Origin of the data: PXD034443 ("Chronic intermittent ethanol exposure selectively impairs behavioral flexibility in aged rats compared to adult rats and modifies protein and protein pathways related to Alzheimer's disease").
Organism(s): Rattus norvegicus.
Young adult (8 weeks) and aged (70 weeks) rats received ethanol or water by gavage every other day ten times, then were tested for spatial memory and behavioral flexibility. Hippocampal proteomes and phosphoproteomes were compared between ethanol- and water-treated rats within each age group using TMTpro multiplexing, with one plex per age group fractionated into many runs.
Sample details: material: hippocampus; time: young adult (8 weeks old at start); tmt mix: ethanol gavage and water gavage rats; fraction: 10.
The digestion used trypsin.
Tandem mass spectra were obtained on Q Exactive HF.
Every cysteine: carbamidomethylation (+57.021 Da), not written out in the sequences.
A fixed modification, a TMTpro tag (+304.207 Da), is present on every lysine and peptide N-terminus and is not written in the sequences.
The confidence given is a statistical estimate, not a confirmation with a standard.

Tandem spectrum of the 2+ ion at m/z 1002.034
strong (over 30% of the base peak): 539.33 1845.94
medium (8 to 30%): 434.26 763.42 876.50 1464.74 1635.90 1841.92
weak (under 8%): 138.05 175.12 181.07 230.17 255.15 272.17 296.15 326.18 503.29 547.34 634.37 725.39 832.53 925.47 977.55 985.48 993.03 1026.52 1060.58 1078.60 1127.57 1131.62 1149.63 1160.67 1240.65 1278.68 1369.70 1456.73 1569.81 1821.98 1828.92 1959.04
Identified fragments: 175.12: y1+, 255.15: y2-NH3+, 272.17: y2+, 326.18: y3-NH3+, 434.26: b1+, 539.33: y5+, 547.34: b2+, 634.37: b3+, 725.39: y7+, 763.42: b4+, 876.50: b5+, 925.47: y9+, 977.55: b6+, 993.03: precursor-H2O++, 1026.52: y10+, 1060.58: b7-H2O+, 1078.60: b7+, 1127.57: y11+, 1131.62: b8-H2O+, 1149.63: b8+, 1240.65: y12+, 1278.68: b9+, 1369.70: y13+, 1456.73: y14+, 1464.74: b11+, 1569.81: y15+
Leading candidate: ELSEITTAEADPVAPR
Confidence: 0.99
Molecular formula: C80[13C]7H144N20[15N]2O31; Intensity explained: 70%; Cleavages seen: 12 of 15; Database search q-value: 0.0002; Measured neutral mass: 2002.053 Da; Order not shown by the fragments: A10-D11, P12-A14